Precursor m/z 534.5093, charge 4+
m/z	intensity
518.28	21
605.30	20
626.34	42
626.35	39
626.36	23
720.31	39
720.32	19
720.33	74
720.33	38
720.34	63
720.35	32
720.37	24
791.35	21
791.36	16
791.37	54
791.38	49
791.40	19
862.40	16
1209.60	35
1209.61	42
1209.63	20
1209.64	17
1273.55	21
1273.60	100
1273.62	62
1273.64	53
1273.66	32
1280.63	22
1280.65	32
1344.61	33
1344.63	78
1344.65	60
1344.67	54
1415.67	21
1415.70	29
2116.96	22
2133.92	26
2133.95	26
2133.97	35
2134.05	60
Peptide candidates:
1) VRFDSDAASQRM(+15.99)EPRAPW, probability 90%
Mods: oxidation on M12
Molecular formula: C91H139N29O29S
Calculated mass: 2134.0014 Da
Mass error: +3.1 ppm
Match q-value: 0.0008
Protein: HLA class I histocompatibility antigen, A alpha chain (HLA-A, P04439)
Order not shown by the fragments: V1-D4, S9-E13, P14-W18
Assignments: 518.28 (b4); 605.30 (b5); 626.34 (y5); 720.33 (b6); 791.37 (b7); 862.40 (b8); 1209.61 (y10-64); 1273.62 (y10); 1280.65 (y11-64); 1344.65 (y11); 1415.67 (y12)

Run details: In terms of species, the sample is from Homo sapiens. Sample details: run type: fraction series; strain: IHW09031; material: HLA-homozygous B lymphoblastoid cells; medium: RPMI with 15% fetal bovine serum and sodium pyruvate; extract: HLA-DQ-bound peptides (SPVL3 antibody affinity eluate); fraction: RP-HPLC fraction 21. The peptides were not produced by a protease digestion step. Instrument | TripleTOF 5600.